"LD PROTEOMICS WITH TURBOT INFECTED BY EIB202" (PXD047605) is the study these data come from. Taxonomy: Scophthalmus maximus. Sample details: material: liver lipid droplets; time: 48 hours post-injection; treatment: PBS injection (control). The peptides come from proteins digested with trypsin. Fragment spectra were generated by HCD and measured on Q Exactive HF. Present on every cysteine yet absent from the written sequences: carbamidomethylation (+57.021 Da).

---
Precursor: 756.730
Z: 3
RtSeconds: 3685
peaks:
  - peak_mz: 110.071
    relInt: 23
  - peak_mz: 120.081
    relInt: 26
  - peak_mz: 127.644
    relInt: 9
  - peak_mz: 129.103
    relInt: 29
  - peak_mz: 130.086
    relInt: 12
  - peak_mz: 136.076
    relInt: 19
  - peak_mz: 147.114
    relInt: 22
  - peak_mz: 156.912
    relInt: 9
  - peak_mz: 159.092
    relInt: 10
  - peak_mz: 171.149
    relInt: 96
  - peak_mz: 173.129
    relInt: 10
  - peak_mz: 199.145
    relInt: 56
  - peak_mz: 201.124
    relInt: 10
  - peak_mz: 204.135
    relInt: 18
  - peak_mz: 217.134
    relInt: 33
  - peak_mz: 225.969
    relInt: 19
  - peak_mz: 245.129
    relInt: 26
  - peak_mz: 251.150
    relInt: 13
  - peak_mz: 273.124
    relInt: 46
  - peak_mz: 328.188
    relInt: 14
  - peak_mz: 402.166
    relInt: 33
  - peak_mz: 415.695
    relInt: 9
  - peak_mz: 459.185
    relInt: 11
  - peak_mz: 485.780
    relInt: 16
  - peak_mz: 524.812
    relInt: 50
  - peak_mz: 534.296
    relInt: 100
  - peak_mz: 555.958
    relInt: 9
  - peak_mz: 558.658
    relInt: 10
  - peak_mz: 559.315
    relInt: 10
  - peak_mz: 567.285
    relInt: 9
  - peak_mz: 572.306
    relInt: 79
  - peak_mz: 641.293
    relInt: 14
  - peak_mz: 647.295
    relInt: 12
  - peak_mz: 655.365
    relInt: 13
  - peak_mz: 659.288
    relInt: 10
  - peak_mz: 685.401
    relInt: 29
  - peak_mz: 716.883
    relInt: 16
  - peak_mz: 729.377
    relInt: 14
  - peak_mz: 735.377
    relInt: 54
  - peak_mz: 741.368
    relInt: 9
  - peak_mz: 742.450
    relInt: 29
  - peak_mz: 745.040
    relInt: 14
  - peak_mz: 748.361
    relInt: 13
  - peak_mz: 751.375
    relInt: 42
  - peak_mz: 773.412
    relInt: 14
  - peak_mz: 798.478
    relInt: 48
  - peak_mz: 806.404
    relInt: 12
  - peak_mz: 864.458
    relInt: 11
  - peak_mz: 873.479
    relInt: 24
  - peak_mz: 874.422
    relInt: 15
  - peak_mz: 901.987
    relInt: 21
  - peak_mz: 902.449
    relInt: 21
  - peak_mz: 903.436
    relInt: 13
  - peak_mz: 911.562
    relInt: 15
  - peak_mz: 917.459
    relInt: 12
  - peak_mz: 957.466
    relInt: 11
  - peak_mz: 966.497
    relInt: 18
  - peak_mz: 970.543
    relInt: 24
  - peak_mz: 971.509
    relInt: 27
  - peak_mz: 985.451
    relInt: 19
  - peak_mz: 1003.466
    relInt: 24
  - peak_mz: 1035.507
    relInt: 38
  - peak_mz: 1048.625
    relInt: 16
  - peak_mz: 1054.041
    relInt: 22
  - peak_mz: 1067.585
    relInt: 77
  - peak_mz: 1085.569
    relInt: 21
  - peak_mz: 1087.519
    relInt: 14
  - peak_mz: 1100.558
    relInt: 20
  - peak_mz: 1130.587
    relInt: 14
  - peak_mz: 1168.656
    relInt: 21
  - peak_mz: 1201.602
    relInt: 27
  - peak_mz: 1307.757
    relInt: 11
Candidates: unidentified
Measured neutral mass: 2267.168 Da